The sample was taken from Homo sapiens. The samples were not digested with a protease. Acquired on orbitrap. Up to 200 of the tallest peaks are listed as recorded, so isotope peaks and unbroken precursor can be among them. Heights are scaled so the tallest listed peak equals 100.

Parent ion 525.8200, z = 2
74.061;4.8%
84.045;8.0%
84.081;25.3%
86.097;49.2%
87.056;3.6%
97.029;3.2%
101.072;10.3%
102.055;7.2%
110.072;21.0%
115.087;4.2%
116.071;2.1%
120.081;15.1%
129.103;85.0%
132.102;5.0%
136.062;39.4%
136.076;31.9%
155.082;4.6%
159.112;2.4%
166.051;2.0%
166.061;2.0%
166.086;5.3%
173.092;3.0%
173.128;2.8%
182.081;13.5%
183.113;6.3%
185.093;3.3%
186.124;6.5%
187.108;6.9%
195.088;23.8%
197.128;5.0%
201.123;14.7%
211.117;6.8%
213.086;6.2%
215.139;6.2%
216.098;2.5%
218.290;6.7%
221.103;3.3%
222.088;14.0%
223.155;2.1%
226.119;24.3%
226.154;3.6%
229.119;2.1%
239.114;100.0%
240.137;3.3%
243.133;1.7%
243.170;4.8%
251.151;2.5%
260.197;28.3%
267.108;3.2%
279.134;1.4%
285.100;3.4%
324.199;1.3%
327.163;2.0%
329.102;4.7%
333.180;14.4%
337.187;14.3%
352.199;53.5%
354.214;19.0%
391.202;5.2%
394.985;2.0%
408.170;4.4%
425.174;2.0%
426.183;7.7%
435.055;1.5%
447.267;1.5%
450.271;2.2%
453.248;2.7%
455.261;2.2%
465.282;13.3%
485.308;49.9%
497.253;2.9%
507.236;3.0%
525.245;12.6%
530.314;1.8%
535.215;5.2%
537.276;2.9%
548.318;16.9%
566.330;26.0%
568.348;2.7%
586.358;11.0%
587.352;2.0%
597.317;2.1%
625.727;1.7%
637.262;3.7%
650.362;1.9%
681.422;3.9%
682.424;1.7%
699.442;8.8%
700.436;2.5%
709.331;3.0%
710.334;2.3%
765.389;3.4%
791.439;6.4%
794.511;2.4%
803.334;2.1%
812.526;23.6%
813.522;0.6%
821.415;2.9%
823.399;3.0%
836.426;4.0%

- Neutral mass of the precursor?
  Neutral mass: 1049.625 Da; formula: (m/z − 1.00728) × 2.

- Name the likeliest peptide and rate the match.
  THILTPQKL
P(correct): 99%

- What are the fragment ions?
  74.061: a1, 84.045: immonium Q-NH3, 84.081: immonium K-NH3, 86.097: immonium L/I, 101.072: immonium Q, 110.072: immonium H, 132.102: y1, 197.128: int. LT-H2O, 211.117: a2, 215.139: int. LT, 221.103: b2-H2O, 223.155: int. HI-CO, 226.119: int. PQ, 239.114: b2, 243.170: y2-NH3, 251.151: int. HI, 260.197: y2, 352.199: b3, 354.214: int. PQK, 447.267: b4-H2O, 455.261: int. TPQK, 465.282: b4, 485.308: y4, 548.318: b5-H2O, 566.330: b5, 568.348: y5-H2O, 586.358: y5, 699.442: y6, 791.439: b7, 794.511: y7-H2O, 812.526: y7

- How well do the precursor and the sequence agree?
  Calc. m/z 525.8189, error +2.0 ppm.

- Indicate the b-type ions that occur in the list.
  b2, b3, b4, b5 and b7.